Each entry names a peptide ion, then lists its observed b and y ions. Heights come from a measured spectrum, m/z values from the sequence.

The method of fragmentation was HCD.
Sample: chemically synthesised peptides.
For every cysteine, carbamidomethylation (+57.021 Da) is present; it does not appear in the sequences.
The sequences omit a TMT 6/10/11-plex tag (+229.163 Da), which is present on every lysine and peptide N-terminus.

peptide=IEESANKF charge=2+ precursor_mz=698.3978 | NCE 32
343.254/51.0 b1
472.297/43.0 b2
523.344/16.0 y2
601.339/50.0 b3
615.858/53.0 b7++
637.387/26.0 y3
688.371/25.0 b4
708.424/21.0 y4
759.409/23.0 b5
795.456/49.0 y5
873.452/23.0 b6
924.499/50.0 y6
1053.541/100.0 y7

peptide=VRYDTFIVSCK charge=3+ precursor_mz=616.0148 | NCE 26
268.657/6.0 y2++
312.173/17.0 y3++
361.707/11.0 y4++
376.276/17.0 y1
382.219/85.0 b4++
418.249/2.0 y5++
432.742/8.0 b5++
491.783/2.0 y6++
506.277/26.0 b6++
536.306/31.0 y2
562.819/91.0 b7++
612.353/100.0 b8++
623.338/87.0 y3
655.869/29.0 b9++
722.407/52.0 y4
735.884/6.0 b10++
763.430/2.0 b4
835.491/9.0 y5
982.559/5.0 y6
1011.546/11.0 b6
1083.607/32.0 y7
1124.630/17.0 b7
1223.699/8.0 b8

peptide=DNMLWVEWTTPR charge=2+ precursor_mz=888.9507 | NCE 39
175.119/6.0 y1
272.172/12.0 y2
345.197/19.0 b1
373.219/3.0 y3
459.240/13.0 b2
474.267/2.0 y4
590.281/19.0 b3
660.346/16.0 y5
703.365/27.0 b4
789.389/6.0 y6
888.457/6.0 y7
889.444/100.0 b5
988.512/11.0 b6
1074.537/9.0 y8
1117.555/13.0 b7
1187.621/5.0 y9
1303.634/1.0 b8
1318.661/2.0 y10
1432.704/6.0 y11

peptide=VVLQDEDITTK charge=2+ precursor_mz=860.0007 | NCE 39
329.239/100.0 b1
376.276/39.0 y1
428.307/84.0 b2
477.323/33.0 y2
541.391/39.0 b3
578.371/39.0 y3
669.450/17.0 b4
691.455/39.0 y4
784.477/29.0 b5
806.482/12.0 y5
913.519/7.0 b6
935.525/16.0 y6
1028.546/38.0 b7
1050.552/14.0 y7
1141.630/9.0 b8
1178.610/10.0 y8
1242.678/4.0 b9
1291.694/11.0 y9
1390.763/9.0 y10